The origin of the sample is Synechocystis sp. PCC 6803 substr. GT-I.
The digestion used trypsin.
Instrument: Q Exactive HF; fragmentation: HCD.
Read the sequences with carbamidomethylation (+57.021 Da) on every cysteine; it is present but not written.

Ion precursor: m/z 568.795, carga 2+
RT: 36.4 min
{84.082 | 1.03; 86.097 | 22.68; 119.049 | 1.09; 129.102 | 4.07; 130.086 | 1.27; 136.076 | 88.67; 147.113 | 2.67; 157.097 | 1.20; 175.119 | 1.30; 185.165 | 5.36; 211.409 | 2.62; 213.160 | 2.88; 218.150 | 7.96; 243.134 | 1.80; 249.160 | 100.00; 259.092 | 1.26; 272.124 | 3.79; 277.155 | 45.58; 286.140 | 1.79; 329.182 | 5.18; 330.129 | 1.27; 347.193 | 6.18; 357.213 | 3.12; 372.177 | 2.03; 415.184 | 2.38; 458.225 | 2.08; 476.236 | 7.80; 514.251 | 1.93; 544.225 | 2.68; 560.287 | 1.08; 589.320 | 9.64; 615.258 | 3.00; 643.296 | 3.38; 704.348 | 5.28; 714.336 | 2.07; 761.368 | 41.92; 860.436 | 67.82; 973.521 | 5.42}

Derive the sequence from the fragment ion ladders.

The neutral mass of the precursor (m/z 568.795, 2+) is 1135.575 Da.

Reading the y ions from the C-terminus, with water plus a proton (19.018) as the start:
y1 147.113: +128.095 = K
y2 218.150: +71.037 = A
y3 347.193: +129.043 = E
y4 476.236: +129.043 = E
y5 589.320: +113.084 = L/I
y6 704.348: +115.028 = D
y7 761.368: +57.020 = G
y8 860.436: +99.068 = V
y9 973.521: +113.085 = L/I
Taking the last y ion from MH+ leaves 163.06 = Y

The matching sequence is YLVGDIEEAK, which has a calculated mass of 1135.576 Da. These steps cannot tell L from I.

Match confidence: very high
Assigned peaks: 84.082 = imm. K-17, 86.097 = imm. L/I, 129.102 = y1-18, 130.086 = y1-17, 136.076 = imm. Y, 147.113 = y1, 157.097 = int. VG, 185.165 = int. LV-28, 213.160 = int. LV, 218.150 = y2, 243.134 = int. IE, 249.160 = a2, 259.092 = int. EE, 272.124 = int. VGD, 277.155 = b2, 286.140 = int. GDI, 329.182 = y3-18, 330.129 = int. EEA, 347.193 = y3, 372.177 = int. IEE, 415.184 = int. GDIE, 458.225 = y4-18, 476.236 = y4, 560.287 = p-17^2+, 589.320 = y5, 704.348 = y6, 761.368 = y7, 860.436 = y8, 973.521 = y9